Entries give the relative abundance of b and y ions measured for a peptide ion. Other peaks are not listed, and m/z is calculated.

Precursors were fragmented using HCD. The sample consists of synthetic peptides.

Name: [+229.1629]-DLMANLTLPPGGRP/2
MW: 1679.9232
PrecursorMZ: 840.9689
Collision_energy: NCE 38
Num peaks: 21
116.07 3 y1
329.19 3 y3
345.20 86 b1
386.21 4 y4
458.28 58 b2
483.27 27 y5
580.32 100 y6
589.32 53 b3
660.36 34 b4
693.40 17 y7
774.40 56 b5
783.44 15 b13++
794.45 23 y8
887.49 35 b6
907.54 15 y9
988.53 40 b7
1021.58 20 y10
1092.62 25 y11
1101.62 19 b8
1223.66 22 y12
1336.74 27 y13

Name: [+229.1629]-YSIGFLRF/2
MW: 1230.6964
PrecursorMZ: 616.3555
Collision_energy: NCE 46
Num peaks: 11
166.09 5 y1
322.19 7 y2
393.23 27 b1
435.27 4 y3
480.27 60 b2
593.35 23 b3
639.36 7 y5
650.37 100 b4
752.45 4 y6
797.44 27 b5
839.48 6 y7

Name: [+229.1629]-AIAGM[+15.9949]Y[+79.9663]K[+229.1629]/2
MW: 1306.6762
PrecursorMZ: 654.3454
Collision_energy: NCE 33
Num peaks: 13
301.21 86 b1
376.28 29 y1
414.29 100 b2
447.70 6 y5++
485.33 68 b3
504.25 4 y6++
542.35 12 b4
619.31 14 y2
689.39 3 b5
766.34 7 y3
823.36 30 y4
894.40 38 y5
1007.48 13 y6

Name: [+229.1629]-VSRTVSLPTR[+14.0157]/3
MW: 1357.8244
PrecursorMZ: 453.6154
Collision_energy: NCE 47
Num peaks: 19
189.13 100 y1
194.12 4 y3++
286.69 14 b3++
290.18 11 y2
329.24 39 b1
337.21 5 b4++
386.75 4 b5++
387.24 46 y3
416.27 45 b2
430.26 22 b6++
472.29 2 y8++
486.81 3 b7++
500.32 9 y4
515.80 2 y9++
587.35 27 y5
686.42 8 y6
772.49 2 b5
787.47 13 y7
859.52 3 b6

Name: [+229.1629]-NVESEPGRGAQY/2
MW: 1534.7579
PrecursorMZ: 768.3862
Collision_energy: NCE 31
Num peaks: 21
182.08 1 y1
310.14 4 y2
344.21 30 b1
443.28 17 b2
549.79 22 b8++
572.32 31 b3
578.30 3 b9++
594.30 2 y5
613.82 6 b10++
651.32 2 y6
659.36 13 b4
677.85 31 b11++
748.37 94 y7
788.40 100 b5
877.42 6 y8
885.45 2 b6
942.47 5 b7
964.45 31 y9
1093.49 27 y10
1192.56 21 y11
1226.63 1 b10

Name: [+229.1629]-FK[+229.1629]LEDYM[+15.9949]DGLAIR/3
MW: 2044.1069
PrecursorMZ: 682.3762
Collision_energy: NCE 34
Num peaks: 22
175.12 37 y1
288.20 2 y2
359.24 3 y3
367.75 11 b2++
377.24 5 b1
424.29 10 b3++
472.32 1 y4
488.82 26 b4++
529.35 63 y5
546.33 100 b5++
627.86 16 b6++
644.37 8 y6
701.38 4 b7++
758.89 17 b8++
787.40 12 b9++
791.41 2 y7
834.95 3 y12++
843.94 7 b10++
879.46 9 b11++
936.00 4 b12++
954.47 7 y8
1069.50 2 y9

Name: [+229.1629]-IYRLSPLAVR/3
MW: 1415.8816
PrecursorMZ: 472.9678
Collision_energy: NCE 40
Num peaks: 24
175.12 100 y1
274.19 6 y2
278.18 20 y5++
321.70 2 y6++
331.71 39 b3++
343.25 39 b1
345.22 28 y3
388.26 6 b4++
431.77 28 b5++
456.29 3 y8++
458.31 26 y4
480.30 7 b6++
506.32 24 b2
536.84 51 b7++
537.82 18 y9++
555.36 75 y5
572.36 70 b8++
621.89 17 b9++
642.39 32 y6
662.42 2 b3
755.48 21 y7
959.59 2 b6
1072.67 2 b7
1143.71 4 b8

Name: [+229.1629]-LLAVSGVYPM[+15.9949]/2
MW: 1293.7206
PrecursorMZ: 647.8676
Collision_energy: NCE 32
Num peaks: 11
166.05 15 y1
263.11 100 y2
343.25 3 b1
426.17 10 y3
456.34 6 b2
527.38 12 b3
626.44 15 b4
713.48 9 b5
770.50 36 b6
869.57 67 b7
1032.63 49 b8

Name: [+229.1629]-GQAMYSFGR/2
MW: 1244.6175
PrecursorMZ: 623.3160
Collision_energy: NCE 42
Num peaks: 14
175.12 75 y1
232.14 12 y2
287.19 27 b1
379.21 17 y3
415.25 47 b2
466.24 16 y4
486.29 94 b3
617.33 100 b4
629.30 12 y5
760.34 11 y6
780.39 40 b5
831.38 17 y7
867.42 28 b6
959.44 6 y8

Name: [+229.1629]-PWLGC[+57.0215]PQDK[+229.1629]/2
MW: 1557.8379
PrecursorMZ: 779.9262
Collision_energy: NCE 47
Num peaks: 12
327.22 13 b1
376.28 100 y1
491.30 20 y2
513.30 71 b2
619.36 7 y3
626.39 21 b3
683.41 19 b4
716.41 31 y4
843.44 5 b5
876.44 4 y5
933.47 5 y6
1046.55 3 y7

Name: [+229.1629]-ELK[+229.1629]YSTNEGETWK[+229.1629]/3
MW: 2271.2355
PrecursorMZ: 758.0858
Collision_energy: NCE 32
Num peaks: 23
359.21 38 b1
376.28 100 y1
415.28 41 b3++
472.30 18 b2
496.81 30 b4++
540.33 41 b5++
562.36 75 y2
590.85 31 b6++
647.87 47 b7++
663.40 85 y3
712.40 94 b8++
740.91 33 b9++
792.45 23 y4
805.43 72 b10++
829.55 9 b3
849.47 64 y5
855.95 25 b11++
900.98 11 y11++
948.99 5 b12++
957.52 11 y12++
978.51 14 y6
1092.55 12 y7
1280.63 9 y9

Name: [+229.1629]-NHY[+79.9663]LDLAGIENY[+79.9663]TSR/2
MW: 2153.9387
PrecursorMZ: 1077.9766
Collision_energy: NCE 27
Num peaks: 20
175.12 27 y1
262.15 19 y2
344.21 46 b1
363.20 22 y3
481.27 33 b2
720.27 35 y5
724.30 28 b3
837.39 19 b4
849.31 14 y6
952.41 100 b5
962.40 9 y7
1019.42 53 y8
1065.50 33 b6
1090.46 37 y9
1136.53 26 b7
1203.54 86 y10
1306.64 15 b9
1318.57 17 y11
1431.65 14 y12
1435.68 15 b10

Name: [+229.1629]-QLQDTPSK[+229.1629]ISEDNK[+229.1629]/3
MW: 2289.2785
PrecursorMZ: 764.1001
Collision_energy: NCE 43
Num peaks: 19
358.23 100 b1
376.28 22 y1
471.31 30 b2
490.32 49 y2
599.37 15 b3
605.35 11 y3
646.38 2 y7++
678.90 6 b8++
714.40 51 b4
734.39 6 y4
738.43 7 y9++
788.95 7 y10++
815.45 11 b5
821.42 18 y5
846.46 1 y11++
900.99 2 b12++
934.50 7 y6
967.04 2 y13++
1475.85 1 y9

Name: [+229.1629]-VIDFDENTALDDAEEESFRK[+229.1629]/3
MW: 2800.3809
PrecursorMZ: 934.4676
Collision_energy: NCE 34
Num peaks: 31
329.24 55 b1
376.28 20 y1
383.74 8 y4++
442.32 23 b2
448.26 16 y5++
512.78 24 y6++
557.35 60 b3
612.82 100 y8++
670.34 68 y9++
704.42 19 b4
727.85 6 y10++
766.48 8 y4
784.39 6 y11++
819.45 48 b5
819.91 9 y12++
870.44 9 y13++
927.46 21 y14++
948.49 24 b6
991.98 22 y15++
1062.53 18 b7
1123.03 25 y17++
1153.61 7 y7
1163.58 9 b8
1180.54 14 y18++
1224.64 8 y8
1234.62 8 b9
1237.08 28 y19++
1339.67 8 y9
1454.70 9 y10
1462.73 7 b11
1577.75 8 b12